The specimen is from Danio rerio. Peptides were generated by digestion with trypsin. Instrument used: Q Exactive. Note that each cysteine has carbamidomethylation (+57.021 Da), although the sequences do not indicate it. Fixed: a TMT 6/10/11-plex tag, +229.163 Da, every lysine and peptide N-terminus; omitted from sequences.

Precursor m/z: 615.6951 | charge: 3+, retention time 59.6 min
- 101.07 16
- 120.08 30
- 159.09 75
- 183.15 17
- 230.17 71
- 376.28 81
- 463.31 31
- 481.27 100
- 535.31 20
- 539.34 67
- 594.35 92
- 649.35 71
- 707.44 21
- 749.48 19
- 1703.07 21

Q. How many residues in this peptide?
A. A total of 11 residues.

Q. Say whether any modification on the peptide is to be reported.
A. None to report.

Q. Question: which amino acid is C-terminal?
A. K (lysine).

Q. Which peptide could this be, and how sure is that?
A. NHLIQFNPLYK, firm, 99%

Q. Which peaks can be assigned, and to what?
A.
y(1)+ 376.28
y(2)+ 539.34
y(4)+ 749.48
b(2)+ 481.27
b(3)+ 594.35
b(4)+ 707.44
Q immonium 101.07
F immonium 120.08
cleaved tag 230.17

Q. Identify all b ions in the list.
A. b2, b3 and b4.

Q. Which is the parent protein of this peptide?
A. Glycogen debranching enzyme isoform X2 (agla, A0AC58H2E3), residues 866 to 876.

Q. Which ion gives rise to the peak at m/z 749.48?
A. The identity of the m/z 749.48 peak is y(4)+: the last 4 residues (PLYK), charge 1+.